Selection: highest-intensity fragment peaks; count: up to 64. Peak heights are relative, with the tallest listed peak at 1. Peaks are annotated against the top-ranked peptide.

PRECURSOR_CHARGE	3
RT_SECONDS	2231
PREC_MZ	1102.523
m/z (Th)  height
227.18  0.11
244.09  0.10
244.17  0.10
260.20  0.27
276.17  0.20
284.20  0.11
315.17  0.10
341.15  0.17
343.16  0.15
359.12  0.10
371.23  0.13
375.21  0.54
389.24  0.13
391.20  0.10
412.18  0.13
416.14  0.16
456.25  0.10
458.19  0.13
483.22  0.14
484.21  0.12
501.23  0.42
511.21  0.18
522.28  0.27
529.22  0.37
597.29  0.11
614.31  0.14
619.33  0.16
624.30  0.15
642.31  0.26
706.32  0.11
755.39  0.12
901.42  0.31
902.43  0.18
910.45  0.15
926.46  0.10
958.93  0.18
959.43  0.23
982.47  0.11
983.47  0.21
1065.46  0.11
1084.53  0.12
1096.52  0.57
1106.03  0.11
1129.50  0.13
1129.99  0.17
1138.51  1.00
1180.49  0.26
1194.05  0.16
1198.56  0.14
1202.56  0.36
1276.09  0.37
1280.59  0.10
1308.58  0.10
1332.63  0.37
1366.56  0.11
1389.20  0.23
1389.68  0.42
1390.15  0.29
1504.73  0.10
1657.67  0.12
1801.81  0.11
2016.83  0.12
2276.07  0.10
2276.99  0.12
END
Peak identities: internal II at 227.18, b3 at 244.09, y2 at 260.20, internal FK at 276.17, internal GII at 284.20, internal GDGI at 343.16, b4 at 359.12, y3-H2O at 371.23, y3 at 389.24, b5 at 416.14, a6 at 501.23, b6-H2O at 511.21, b6 at 529.22, a7 at 614.31, y5 at 619.33, b7-H2O at 624.30, b7 at 642.31, b8 at 755.39, y15++ at 901.42, y7 at 910.45, y16++ at 958.93, y16++ isotope at 959.43, y9 at 1096.52, y19-H2O++ at 1129.50, y19-NH3++ at 1129.99, y19++ at 1138.51, y20-NH3++ at 1194.05, b22++ at 1198.56, y20++ at 1202.56, y21++ at 1276.09, y22++ at 1332.63, b14 at 1504.73, y15 at 1801.81
Rank 1: ADGDGIILFKPFDDGRETFDGEYQTEELK, probability 99%
Theoretical neutral mass: 3304.5412 Da; Share of listed intensity explained: 60%; Cleavages seen: 15 of 28; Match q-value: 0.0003; From protein: Protein disulfide-isomerase (M513_06612, A0A085N2H7); Location: 194-222; Residues whose order the peaks leave open: A1-G3, P11-D13, G15-D20, G21-E22, Y23-Q24, T25-E26, L28-K29

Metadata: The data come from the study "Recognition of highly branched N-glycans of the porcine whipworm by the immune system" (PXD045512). Derived from Trichuris suis. Protein cleavage by trypsin. MS instrument: Q Exactive.